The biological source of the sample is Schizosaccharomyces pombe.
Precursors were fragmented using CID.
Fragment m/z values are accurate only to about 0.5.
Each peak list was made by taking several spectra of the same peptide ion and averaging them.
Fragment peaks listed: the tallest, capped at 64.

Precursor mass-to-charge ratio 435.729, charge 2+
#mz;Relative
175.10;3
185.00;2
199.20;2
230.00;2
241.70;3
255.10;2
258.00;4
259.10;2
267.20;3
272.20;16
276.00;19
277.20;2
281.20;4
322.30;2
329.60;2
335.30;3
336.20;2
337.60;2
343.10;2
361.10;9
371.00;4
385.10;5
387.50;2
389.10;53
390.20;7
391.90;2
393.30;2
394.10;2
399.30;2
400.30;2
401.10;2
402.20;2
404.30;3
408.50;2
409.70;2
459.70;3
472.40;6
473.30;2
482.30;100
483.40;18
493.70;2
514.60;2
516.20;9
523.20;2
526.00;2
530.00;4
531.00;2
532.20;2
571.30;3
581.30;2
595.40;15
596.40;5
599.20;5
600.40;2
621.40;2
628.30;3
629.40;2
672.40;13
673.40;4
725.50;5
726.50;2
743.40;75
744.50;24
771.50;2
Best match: C[+57.0215]DIPIPR [high]
Modifications: carbamidomethylation on C1
Calculated mass: 869.4429 Da
Explained intensity: 52%
Cleavages seen: 4 of 6
Protein: Pre-mRNA-splicing factor srp1 (srp1, Q10193)
Location: 36-42
Ion assignments: [(175.10, "y1"), (272.20, "y2"), (482.30, "y4"), (595.40, "y5"), (276.00, "b2"), (389.10, "b3"), (599.20, "b5"), (258.00, "b2-H2O"), (371.00, "b3-H2O"), (361.10, "a3"), (390.20, "b3 13C"), (483.40, "y4 13C"), (596.40, "y5 13C")]